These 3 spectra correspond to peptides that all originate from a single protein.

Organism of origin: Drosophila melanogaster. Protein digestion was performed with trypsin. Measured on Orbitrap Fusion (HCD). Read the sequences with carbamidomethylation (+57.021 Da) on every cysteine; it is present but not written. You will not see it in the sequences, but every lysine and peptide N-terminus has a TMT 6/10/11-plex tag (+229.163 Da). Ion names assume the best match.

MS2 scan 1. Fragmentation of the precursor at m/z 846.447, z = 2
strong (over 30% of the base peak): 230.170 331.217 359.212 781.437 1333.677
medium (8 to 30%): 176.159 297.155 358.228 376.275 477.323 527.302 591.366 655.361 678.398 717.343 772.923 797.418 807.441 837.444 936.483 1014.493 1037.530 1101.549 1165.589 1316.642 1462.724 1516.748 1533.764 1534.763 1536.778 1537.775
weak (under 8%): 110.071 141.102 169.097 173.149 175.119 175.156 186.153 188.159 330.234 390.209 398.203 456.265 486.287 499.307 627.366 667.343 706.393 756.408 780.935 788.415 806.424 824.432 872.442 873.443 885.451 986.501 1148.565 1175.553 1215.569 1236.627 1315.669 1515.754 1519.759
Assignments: 376.275: y1, 477.323: y2, 591.366: y3, 678.398: y4, 807.441: y5, 936.483: y6, 1037.530: y7, 1165.589: y8, 1236.627: y9, 1333.677: y10, 667.343: y10(2+), 359.212: b1, 456.265: b2, 527.302: b3, 655.361: b4, 756.408: b5, 885.451: b6, 1014.493: b7, 1215.569: b9, 1148.565: y8-NH3, 1315.669: y10-H2O, 331.217: a1, 499.307: a3, 627.366: a4, 986.501: a7, 837.444: parent-H2O(2+), 141.102: int. PA-CO, 169.097: int. PA, 297.155: int. PAQ, 398.203: int. PAQT, 230.170: whole tag
Match: EPAQTEESNTK
Probability: 99%

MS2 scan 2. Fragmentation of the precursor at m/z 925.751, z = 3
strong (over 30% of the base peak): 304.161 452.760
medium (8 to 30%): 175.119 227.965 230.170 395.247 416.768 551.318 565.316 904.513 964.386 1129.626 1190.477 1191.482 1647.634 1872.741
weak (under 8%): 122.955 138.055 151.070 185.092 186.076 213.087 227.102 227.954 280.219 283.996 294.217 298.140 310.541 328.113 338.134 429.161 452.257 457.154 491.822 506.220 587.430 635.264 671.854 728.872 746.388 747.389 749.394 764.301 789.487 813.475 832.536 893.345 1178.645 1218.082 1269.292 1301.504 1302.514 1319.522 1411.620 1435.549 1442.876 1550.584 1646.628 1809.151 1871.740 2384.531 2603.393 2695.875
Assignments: 175.119: y1, 304.161: y2, 506.220: y4, 635.264: y5, 764.301: y6, 893.345: y7, 964.386: y8, 1190.477: y10, 1319.522: y11, 1646.628: y14, 1871.740: y16, 587.430: b1, 294.217: b1(2+), 789.487: b3, 395.247: b3(2+), 904.513: b4, 452.760: b4(2+), 1129.626: b6, 565.316: b6(2+), 728.872: b9(2+), 1301.504: y11-H2O, 185.092: int. DP-CO, 213.087: int. DP, 227.102: int. EP, 298.140: int. PEA, 328.113: int. DDP, 457.154: int. PDDE, 230.170: whole tag, 1302.514: y11-H2O+i, 1647.634: y14+i
Match: KSDDPQPDDEPEAEEESDER
Probability: 99%

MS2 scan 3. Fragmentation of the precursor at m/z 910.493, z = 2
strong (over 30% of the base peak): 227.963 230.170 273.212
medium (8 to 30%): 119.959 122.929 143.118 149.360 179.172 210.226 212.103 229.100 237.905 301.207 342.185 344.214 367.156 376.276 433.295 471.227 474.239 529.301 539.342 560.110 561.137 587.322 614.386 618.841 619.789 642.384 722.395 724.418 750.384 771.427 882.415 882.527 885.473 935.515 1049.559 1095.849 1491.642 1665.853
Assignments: 376.276: y1, 433.295: y2, 724.418: y4, 935.515: y6, 1049.559: y7, 301.207: b1, 529.301: b3, 642.384: b4, 771.427: b5, 885.473: b6, 273.212: a1, 614.386: a4, 342.185: int. PMI, 471.227: int. PMIE, 230.170: whole tag
Match: APMIENPNYQGK
Probability: 99%

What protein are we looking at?
SD17909p (Cnx99A, Q86P47).

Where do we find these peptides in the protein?
APMIENPNYQGK (464-475), KSDDPQPDDEPEAEEESDER (601-620), EPAQTEESNTK (658-668).

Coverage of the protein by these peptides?
That is 43 of 677 residues, so 6%.